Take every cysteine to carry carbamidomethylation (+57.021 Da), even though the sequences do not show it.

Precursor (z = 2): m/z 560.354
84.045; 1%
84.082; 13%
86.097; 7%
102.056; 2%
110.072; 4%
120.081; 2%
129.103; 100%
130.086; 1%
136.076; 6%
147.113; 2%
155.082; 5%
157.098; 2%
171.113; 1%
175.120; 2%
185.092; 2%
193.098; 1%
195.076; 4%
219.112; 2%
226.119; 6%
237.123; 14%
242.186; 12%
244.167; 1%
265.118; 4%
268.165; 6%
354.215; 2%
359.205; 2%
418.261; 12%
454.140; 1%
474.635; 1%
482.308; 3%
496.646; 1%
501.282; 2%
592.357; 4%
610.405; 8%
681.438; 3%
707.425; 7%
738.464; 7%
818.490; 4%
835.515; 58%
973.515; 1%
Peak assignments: 147.113 y1; 244.167 y2; 610.405 y5; 681.438 y6; 738.464 y7; 835.515 y8; 418.261 y8(2+); 482.308 y9(2+); 157.098 b1; 130.086 y1-NH3; 818.490 y8-NH3; 268.165 b2-NH3; 129.103 a1; 155.082 internal PG; 226.119 internal PGA; 354.215 internal KPGA; 592.357 internal PGAPLR; 84.082 Imm-K-NH3; 86.097 Imm-L/I
Call: [Carbamyl]-LKPGAPLRPK
Confidence in the match: confident, 99%
Also possible: n/a
Explained intensity: 77% | Backbone bonds with an ion: 7 of 9 | Protein match: Filamin-A (FLNA, P21333) | Residues: 269-278

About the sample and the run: Origin (species): Homo sapiens. Sample details: material: lung tissue; clinical group: adjacent non-tumor lung; method: label-free LC-MS/MS, Q Exactive, basic reversed-phase fractionation; fraction: bRPLC fraction 07. The proteins were cleaved with trypsin. Fragmentation technique: HCD.